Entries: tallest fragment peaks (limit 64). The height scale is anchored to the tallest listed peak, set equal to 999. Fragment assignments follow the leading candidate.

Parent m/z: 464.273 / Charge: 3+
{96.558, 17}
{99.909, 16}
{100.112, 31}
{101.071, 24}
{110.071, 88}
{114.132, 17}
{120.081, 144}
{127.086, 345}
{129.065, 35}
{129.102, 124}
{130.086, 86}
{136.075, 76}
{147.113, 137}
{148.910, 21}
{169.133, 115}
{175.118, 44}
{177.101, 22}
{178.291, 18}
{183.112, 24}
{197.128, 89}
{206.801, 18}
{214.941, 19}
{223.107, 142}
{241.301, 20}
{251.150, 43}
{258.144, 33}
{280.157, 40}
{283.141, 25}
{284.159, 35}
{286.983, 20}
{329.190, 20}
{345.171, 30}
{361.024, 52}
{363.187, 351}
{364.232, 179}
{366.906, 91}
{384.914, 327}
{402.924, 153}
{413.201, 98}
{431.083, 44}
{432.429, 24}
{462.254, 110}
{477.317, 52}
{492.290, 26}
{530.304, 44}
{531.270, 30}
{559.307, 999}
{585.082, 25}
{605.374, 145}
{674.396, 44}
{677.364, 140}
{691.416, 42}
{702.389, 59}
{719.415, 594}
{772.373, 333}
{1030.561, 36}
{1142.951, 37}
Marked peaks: {"y_1 +K": 147.11, "y_3 +SE": 363.19, "y_4 +V": 462.25, "y_5 +P": 559.31, "y_5²⁺": 280.16, "b_3 +ILH": 364.23, "b_4 +I": 477.32, "b_5 +Q": 605.37, "b_6 +N": 719.42, "y_1-H2O": 129.10, "y_1-NH3": 130.09, "y_2-H2O": 258.14, "b_6-NH3": 702.39, "internal PV-CO": 169.13, "internal PV": 197.13, "internal LH": 251.15, "internal PVS": 284.16, "internal PVSE": 413.20, "internal LHIQ": 492.29, "imm Q": 101.07, "imm H": 110.07}
Hits: {"ILHIQNIPVSEK": 0.99}
Formula: C63H107N17O18 | Backbone bonds with an ion: 8 of 11

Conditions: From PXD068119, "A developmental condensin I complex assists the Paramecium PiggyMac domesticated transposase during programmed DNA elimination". The sample analysed here came from Paramecium tetraurelia. Proteins were cut into peptides with trypsin. Acquisition was done on timsTOF Pro 2.